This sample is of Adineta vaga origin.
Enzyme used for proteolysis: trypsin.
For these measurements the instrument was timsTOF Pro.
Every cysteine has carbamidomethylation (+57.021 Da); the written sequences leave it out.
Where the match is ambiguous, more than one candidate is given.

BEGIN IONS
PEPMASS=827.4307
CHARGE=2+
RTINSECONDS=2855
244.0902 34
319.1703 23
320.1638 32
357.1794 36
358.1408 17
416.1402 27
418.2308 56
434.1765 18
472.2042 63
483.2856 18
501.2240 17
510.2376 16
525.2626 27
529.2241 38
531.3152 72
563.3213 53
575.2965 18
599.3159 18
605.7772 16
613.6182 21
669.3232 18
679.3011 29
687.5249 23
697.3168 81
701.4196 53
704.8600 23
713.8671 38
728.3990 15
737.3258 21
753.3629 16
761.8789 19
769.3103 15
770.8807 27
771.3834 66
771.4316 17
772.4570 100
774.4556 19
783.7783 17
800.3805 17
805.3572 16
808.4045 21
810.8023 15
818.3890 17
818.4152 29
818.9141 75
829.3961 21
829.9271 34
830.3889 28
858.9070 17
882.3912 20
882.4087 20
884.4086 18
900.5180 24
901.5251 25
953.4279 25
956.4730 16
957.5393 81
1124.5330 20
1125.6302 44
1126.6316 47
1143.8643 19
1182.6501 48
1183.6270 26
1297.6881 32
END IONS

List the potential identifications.
INEDGPAGQAGLLVGDK (0.99)

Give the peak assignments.
357.1794 b3, 416.1402 int NEDG, 418.2308 y4, 472.2042 b4, 529.2241 b5, 531.3152 y5, 563.3213 y12++, 669.3232 a7, 679.3011 b7-H2O, 697.3168 b7, 701.4196 y7, 704.8600 y15-H2O++, 713.8671 y15++, 761.8789 y16-H2O++, 770.8807 y16++, 772.4570 y8, 818.4152 precursor-H2O++, 818.9141 precursor-NH3++, 882.3912 b9, 900.5180 y9, 901.5251 y9 isotope, 953.4279 b10, 957.5393 y10, 1125.6302 y12, 1126.6316 y12 isotope, 1182.6501 y13, 1297.6881 y14

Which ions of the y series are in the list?
y4, y5, y7, y8, y9, y10, y12, y13, y14, y15 and y16.

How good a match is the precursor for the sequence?
The error is +6.0 ppm, given a calculated m/z of 827.4258.

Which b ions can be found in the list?
b3, b4, b5, b7, b9 and b10.